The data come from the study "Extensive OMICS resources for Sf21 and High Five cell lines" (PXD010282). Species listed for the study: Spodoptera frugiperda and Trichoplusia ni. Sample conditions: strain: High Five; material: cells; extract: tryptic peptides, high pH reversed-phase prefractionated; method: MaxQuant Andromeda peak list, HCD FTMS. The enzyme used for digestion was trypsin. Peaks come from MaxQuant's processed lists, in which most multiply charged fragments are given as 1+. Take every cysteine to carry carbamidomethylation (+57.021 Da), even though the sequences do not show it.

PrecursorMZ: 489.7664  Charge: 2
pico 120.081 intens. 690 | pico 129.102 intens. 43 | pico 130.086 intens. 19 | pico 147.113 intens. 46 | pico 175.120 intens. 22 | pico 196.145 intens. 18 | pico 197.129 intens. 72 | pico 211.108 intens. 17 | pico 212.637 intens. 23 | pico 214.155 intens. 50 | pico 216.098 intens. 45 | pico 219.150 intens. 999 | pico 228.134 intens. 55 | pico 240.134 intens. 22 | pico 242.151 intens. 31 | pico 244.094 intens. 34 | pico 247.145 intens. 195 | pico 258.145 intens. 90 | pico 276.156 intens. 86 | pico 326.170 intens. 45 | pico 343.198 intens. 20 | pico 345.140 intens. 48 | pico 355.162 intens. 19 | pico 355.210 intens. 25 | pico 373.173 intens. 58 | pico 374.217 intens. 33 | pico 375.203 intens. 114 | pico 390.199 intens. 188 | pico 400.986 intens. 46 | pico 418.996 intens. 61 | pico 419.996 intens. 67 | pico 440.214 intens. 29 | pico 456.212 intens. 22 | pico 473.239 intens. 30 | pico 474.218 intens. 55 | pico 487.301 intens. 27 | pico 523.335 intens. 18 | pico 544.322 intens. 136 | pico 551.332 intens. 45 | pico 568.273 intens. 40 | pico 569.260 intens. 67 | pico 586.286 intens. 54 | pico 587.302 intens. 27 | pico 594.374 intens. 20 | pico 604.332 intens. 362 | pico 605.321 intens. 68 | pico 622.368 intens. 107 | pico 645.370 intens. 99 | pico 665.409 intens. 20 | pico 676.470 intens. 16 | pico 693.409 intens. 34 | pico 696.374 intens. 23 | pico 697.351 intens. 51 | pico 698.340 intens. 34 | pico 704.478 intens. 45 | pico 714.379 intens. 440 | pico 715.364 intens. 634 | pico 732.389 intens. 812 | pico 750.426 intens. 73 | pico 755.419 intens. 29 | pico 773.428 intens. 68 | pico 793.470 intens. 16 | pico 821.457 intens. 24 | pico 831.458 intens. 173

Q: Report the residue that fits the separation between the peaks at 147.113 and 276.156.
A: The spacing of 129.043 matches glutamate (E), whose residue mass is 129.043.

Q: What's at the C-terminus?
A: Lysine, symbol K.

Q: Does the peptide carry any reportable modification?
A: Modifications to report: none.

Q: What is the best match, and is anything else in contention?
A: FVQITNEK, 99%

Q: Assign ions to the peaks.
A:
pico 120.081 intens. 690 F immonium | pico 129.102 intens. 43 y1-H2O | pico 130.086 intens. 19 y1-NH3 | pico 147.113 intens. 46 y1 | pico 175.120 intens. 22 ? | pico 196.145 intens. 18 ? | pico 197.129 intens. 72 ? | pico 211.108 intens. 17 ? | pico 212.637 intens. 23 ? | pico 214.155 intens. 50 int. QI-CO | pico 216.098 intens. 45 int. TN | pico 219.150 intens. 999 a2 | pico 228.134 intens. 55 int. VQ | pico 240.134 intens. 22 ? | pico 242.151 intens. 31 int. QI | pico 244.094 intens. 34 int. NE | pico 247.145 intens. 195 b2 | pico 258.145 intens. 90 y2-H2O | pico 276.156 intens. 86 y2 | pico 326.170 intens. 45 ? | pico 343.198 intens. 20 int. QIT | pico 345.140 intens. 48 int. TNE | pico 355.162 intens. 19 ? | pico 355.210 intens. 25 ? | pico 373.173 intens. 58 y3-NH3 | pico 374.217 intens. 33 ? | pico 375.203 intens. 114 b3 | pico 390.199 intens. 188 y3 | pico 400.986 intens. 46 ? | pico 418.996 intens. 61 ? | pico 419.996 intens. 67 ? | pico 440.214 intens. 29 ? | pico 456.212 intens. 22 ? | pico 473.239 intens. 30 y4-H2O | pico 474.218 intens. 55 y4-NH3 | pico 487.301 intens. 27 ? | pico 523.335 intens. 18 ? | pico 544.322 intens. 136 ? | pico 551.332 intens. 45 ? | pico 568.273 intens. 40 ? | pico 569.260 intens. 67 ? | pico 586.286 intens. 54 ? | pico 587.302 intens. 27 y5-NH3 | pico 594.374 intens. 20 ? | pico 604.332 intens. 362 y5 | pico 605.321 intens. 68 ? | pico 622.368 intens. 107 ? | pico 645.370 intens. 99 ? | pico 665.409 intens. 20 ? | pico 676.470 intens. 16 ? | pico 693.409 intens. 34 ? | pico 696.374 intens. 23 ? | pico 697.351 intens. 51 ? | pico 698.340 intens. 34 ? | pico 704.478 intens. 45 ? | pico 714.379 intens. 440 y6-H2O | pico 715.364 intens. 634 y6-NH3 | pico 732.389 intens. 812 y6 | pico 750.426 intens. 73 ? | pico 755.419 intens. 29 ? | pico 773.428 intens. 68 ? | pico 793.470 intens. 16 ? | pico 821.457 intens. 24 ? | pico 831.458 intens. 173 y7

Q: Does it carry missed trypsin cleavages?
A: No site was missed.